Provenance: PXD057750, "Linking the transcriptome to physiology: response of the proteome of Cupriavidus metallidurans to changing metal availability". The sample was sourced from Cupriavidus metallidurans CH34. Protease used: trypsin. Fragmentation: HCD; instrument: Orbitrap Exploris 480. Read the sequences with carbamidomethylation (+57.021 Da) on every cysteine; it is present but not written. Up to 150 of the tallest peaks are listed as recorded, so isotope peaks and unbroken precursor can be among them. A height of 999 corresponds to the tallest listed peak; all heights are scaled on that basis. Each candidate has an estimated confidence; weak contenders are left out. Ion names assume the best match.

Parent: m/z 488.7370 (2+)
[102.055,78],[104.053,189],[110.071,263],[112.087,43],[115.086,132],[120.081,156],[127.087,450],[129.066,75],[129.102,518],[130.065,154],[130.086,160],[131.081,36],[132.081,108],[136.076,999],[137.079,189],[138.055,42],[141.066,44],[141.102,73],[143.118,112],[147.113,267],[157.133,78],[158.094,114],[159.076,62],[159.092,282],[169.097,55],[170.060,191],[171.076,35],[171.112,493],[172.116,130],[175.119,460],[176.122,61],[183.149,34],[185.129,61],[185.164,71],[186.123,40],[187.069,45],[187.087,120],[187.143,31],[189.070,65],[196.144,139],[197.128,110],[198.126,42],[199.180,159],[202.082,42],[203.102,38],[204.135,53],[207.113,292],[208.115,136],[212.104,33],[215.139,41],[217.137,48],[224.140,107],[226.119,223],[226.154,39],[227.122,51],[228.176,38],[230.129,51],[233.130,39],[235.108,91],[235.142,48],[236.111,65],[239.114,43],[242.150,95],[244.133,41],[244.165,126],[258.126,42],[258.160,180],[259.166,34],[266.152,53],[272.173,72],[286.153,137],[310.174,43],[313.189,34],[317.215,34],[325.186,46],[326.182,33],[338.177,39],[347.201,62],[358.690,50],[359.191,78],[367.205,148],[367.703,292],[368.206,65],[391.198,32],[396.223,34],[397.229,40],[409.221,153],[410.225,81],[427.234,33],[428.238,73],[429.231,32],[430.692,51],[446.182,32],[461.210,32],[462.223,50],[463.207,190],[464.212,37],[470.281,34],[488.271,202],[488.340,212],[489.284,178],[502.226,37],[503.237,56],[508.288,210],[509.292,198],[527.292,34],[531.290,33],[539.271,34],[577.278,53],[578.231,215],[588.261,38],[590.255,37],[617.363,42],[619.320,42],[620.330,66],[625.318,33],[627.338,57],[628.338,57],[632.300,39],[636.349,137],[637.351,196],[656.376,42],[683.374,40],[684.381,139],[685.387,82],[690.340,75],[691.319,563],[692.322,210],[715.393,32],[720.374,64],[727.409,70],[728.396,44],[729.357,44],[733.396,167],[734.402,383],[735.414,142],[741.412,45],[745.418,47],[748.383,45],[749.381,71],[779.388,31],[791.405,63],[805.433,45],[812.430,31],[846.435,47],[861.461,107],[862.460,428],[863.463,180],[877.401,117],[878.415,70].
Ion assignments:
  175.12 y1 +R
  463.21 y3 +CQ
  578.23 y4 +D
  691.32 y5 +L
  877.40 y6 +W
  286.15 b2 +VW
  158.09 y1-NH3
  446.18 y3-NH3
  430.69 y6-NH3(2+)
  258.16 a2
  112.09 R-NH3 immonium
  159.09 W immonium
  176.12 y1 M+1
  464.21 y3 M+1
  692.32 y5 M+1
First choice: VWLDCQR - 0.95
Molecular formula: C42H65N13O12S; Calculated monoisotopic mass: 975.4596 Da; Mass error: -0.2 ppm; Explained intensity: 16%; Backbone bonds with an ion: 5 of 6; Organism: Cupriavidus metallidurans; Observed mass: 975.459 Da; Residues the ladder does not order: C5-Q6